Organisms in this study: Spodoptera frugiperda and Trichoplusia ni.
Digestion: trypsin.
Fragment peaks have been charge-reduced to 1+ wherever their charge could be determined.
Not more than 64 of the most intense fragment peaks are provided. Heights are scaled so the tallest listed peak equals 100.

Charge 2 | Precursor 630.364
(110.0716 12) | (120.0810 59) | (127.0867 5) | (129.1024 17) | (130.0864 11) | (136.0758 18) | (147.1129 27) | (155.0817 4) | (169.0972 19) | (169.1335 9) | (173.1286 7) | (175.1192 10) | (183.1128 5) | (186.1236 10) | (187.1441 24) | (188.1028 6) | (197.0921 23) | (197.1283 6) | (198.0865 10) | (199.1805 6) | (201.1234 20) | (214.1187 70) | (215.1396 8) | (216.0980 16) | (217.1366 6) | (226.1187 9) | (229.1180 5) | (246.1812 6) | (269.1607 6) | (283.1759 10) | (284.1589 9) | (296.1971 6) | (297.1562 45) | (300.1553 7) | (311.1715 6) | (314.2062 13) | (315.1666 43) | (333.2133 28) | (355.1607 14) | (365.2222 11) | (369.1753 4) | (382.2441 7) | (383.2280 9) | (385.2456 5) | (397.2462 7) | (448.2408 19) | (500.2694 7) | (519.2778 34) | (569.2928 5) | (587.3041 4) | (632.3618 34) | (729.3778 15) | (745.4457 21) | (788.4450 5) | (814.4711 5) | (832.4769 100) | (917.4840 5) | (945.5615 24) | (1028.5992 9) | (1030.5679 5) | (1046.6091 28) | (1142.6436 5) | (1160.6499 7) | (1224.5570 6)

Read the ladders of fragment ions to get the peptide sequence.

Converting the precursor at m/z 630.364 (2+) to neutral mass gives 1258.713 Da.

y series from the C-terminal end, starting value H2O + H+ (19.018):
y1 147.1129: +128.0951 = K
y2 246.1812: +99.0683 = V
y3 333.2133: +87.0321 = S
y4 448.2408: +115.0275 = D
y5 519.2778: +71.0370 = A
y6 632.3618: +113.0840 = L/I
y7 745.4457: +113.0839 = L/I
y8 832.4769: +87.0312 = S
y9 945.5615: +113.0846 = L/I
y10 1046.6091: +101.0476 = T
y11 1160.6499: +114.0408 = N
Spacing between the final y ion and MH+: 99.07 = V

The b series goes from the N-terminus, and its starting value is a proton (1.007):
b2 214.1187: +213.1114 = a gap that may be G + R, or N + V (this step gives no order)
b3 315.1666: +101.0479 = T

The matching peptide is VNTISLLADSVK; 1258.713 Da is its calculated mass. The mass differences alone cannot distinguish L from I.

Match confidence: 99%
Identified fragments: 147.1129 -> y1 +K; 246.1812 -> y2 +V; 333.2133 -> y3 +S; 448.2408 -> y4 +D; 519.2778 -> y5 +A; 632.3618 -> y6 +L; 745.4457 -> y7 +L; 832.4769 -> y8 +S; 945.5615 -> y9 +I; 1046.6091 -> y10 +T; 1160.6499 -> y11 +N; 214.1187 -> b2 +VN; 315.1666 -> b3 +T; 129.1024 -> y1-H2O; 130.0864 -> y1-NH3; 814.4711 -> y8-H2O; 1028.5992 -> y10-H2O; 1142.6436 -> y11-H2O; 197.0921 -> b2-NH3; 297.1562 -> b3-H2O; 186.1236 -> a2; 173.1286 -> int. IS-CO; 183.1128 -> int. IS-H2O; 187.1441 -> int. TI-CO; 188.1028 -> int. NT-CO; 197.1283 -> int. TI-H2O; 198.0865 -> int. NT-H2O; 201.1234 -> int. IS; 215.1396 -> int. TI; 216.0980 -> int. NT; 296.1971 -> int. ISL-H2O; 300.1553 -> int. LAD; 314.2062 -> int. ISL; 385.2456 -> int. SLLA